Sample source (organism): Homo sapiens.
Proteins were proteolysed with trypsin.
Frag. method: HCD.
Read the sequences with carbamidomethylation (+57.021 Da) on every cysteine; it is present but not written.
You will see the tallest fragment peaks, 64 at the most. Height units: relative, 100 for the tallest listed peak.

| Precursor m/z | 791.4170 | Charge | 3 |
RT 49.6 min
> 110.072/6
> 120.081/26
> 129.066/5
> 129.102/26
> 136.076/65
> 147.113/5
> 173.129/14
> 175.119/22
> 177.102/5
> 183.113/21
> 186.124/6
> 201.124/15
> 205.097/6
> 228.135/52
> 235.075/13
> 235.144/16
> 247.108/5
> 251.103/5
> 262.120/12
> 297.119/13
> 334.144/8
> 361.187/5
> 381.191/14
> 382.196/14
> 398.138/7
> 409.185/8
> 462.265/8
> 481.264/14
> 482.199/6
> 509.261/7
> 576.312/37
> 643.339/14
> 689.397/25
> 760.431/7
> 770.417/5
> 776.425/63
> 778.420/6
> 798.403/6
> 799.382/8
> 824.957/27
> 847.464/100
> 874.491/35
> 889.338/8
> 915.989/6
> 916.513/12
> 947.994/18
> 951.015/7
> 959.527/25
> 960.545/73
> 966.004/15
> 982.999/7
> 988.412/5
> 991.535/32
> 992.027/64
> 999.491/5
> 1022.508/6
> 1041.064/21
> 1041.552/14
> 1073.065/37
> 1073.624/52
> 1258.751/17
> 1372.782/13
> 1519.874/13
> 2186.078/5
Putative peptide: GAVYSM[+15.9949]VEFNGKLLASINSTVR, 0.99
PTMs: oxidation on M6; Chemical formula: C104H170N28O33S; Calculated mass: 2371.2206 Da; Mass error: +3.6 ppm; Backbone bonds with an ion: 18 of 21; Protein: DNA damage-binding protein 1 (DDB1, Q16531); Species: Homo sapiens; Precursor neutral mass: 2371.229 Da; Residues whose order the peaks leave open: G1-A2, G11-K12, T20-V21
Labelled peaks: 120.08 Imm-F, 129.07 b2, 136.08 Imm-Y, 173.13 int. SI-28, 175.12 y1, 183.11 int. SI-18, 186.12 int. GK, 201.12 int. SI, 228.14 b3, 235.08 int. SM[+15.9949], 251.10 int. YS, 262.12 int. FN, 334.14 int. SM[+15.9949]V, 398.14 int. YSM[+15.9949], 462.27 y4, 576.31 y5, 689.40 y6, 760.43 y14^2, 776.43 y7, 824.96 y15^2, 847.46 y8, 874.49 y16^2, 947.99 y17^2, 959.53 y18-64^2, 960.55 y9, 983.00 y18-17^2, 991.54 y18^2, 999.49 b19^2, 1073.07 y19^2, 1073.62 y10, 1258.75 y12, 1372.78 y13, 1519.87 y14